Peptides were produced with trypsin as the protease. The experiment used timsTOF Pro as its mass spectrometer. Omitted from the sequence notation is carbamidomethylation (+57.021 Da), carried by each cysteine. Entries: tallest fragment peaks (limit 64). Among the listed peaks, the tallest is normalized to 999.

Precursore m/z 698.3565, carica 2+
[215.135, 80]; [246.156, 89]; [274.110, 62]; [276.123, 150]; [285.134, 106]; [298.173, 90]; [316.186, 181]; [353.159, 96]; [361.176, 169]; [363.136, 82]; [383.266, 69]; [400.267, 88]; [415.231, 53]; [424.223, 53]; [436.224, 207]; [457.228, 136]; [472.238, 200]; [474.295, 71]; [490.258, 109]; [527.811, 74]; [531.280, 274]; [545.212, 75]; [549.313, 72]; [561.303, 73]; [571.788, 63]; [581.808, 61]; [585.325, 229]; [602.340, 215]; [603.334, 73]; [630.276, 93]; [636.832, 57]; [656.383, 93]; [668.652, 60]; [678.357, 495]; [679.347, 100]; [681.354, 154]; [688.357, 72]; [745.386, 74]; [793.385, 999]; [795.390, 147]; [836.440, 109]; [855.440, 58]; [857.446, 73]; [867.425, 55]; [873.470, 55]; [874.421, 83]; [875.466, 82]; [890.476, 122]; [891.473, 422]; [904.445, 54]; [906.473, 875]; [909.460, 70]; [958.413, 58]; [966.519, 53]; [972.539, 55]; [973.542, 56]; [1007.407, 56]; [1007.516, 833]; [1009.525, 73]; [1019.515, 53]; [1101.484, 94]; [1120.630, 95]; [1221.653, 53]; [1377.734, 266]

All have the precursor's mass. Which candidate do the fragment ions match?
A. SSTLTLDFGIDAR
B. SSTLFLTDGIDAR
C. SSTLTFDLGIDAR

Option A, SSTLTLDFGIDAR. The b and y ion matches total 11 for A, 6 for B and 8 for C.

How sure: high
Assignments: 793.385 [y7] | 906.473 [y8] | 1007.516 [y9] | 678.357 [y6] | 531.280 [y5] | 585.325 [b6-18] | 472.238 [b5-18] | 316.186 [internal TLT] | 361.176 [y3] | 276.123 [b3] | 490.258 [b5] | 246.156 [y2] | 603.334 [b6] | 904.445 [b9-18] | 1221.653 [y11]